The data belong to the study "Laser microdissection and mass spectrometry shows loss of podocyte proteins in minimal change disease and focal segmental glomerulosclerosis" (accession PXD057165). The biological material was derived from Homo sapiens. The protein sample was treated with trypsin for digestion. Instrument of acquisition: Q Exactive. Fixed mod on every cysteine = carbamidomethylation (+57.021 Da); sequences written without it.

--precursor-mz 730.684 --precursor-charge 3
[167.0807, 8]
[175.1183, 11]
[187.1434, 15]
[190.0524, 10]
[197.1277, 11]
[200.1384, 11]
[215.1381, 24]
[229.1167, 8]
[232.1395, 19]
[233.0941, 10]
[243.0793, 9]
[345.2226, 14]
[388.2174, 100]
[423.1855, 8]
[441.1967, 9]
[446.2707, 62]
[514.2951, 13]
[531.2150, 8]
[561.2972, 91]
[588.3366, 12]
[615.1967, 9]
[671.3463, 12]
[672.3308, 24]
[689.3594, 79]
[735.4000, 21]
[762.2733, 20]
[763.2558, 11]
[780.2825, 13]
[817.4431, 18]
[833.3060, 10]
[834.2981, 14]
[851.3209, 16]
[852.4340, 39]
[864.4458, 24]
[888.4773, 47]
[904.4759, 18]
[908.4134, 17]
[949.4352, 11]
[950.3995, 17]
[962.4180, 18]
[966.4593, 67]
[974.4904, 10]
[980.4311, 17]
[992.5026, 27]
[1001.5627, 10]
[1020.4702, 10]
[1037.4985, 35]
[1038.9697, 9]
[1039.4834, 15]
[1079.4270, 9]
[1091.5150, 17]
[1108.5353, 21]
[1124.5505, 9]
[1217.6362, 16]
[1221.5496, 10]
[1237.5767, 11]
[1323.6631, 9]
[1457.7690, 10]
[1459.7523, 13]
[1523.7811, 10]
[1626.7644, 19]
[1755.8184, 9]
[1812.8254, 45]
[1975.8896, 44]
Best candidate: unknown
Measured neutral mass: 2189.030 Da